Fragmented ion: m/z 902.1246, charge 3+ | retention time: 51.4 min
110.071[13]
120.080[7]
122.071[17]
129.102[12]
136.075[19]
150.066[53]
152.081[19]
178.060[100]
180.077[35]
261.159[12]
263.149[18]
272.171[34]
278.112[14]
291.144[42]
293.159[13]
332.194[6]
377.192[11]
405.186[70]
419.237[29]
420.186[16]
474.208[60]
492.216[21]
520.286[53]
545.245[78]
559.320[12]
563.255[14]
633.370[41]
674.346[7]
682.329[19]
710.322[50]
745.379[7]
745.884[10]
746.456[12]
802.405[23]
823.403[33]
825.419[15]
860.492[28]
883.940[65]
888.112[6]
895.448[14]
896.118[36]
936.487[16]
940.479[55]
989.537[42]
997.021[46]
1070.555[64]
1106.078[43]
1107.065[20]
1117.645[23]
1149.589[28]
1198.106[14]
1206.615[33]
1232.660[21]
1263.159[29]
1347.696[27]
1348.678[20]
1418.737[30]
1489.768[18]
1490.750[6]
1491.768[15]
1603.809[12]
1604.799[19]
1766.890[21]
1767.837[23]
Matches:
1) [+42.0106]-HINSAFLIYNAADDKENLITFPR, 99%
Theoretical neutral mass: 2703.3657 Da
Error: -5.1 ppm
Intensity explained: 58%
From protein: Acetyl-coenzyme A thioesterase (ACOT12, Q8WYK0)
Species: Homo sapiens
What each peak is: 110.071 is imm. H, 120.080 is imm. F, 136.075 is imm. Y, 152.081 is a1, 180.077 is b1, 261.159 is int(FL), 272.171 is y2, 278.112 is int(YN), 293.159 is b2, 332.194 is int(AFL), 419.237 is y3, 420.186 is int(NSAF), 520.286 is y4, 559.320 is y9^2, 633.370 is y5, 674.346 is y11^2, 745.379 is y13^2, 745.884 is y13^2+i, 746.456 is y6, 802.405 is y14^2, 825.419 is b7, 860.492 is y7, 883.940 is y15^2, 896.118 is precursor-18^3, 940.479 is y16^2, 989.537 is y8, 997.021 is y17^2, 1070.555 is y18^2, 1106.078 is y19^2, 1117.645 is y9, 1149.589 is y20^2, 1198.106 is y21-17^2, 1206.615 is y21^2, 1232.660 is y10, 1263.159 is y22^2, 1347.696 is y11, 1418.737 is y12, 1489.768 is y13, 1603.809 is y14, 1766.890 is y15

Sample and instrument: This sample is of Homo sapiens origin. The digesting enzyme was trypsin. MS2 fragmentation method: HCD.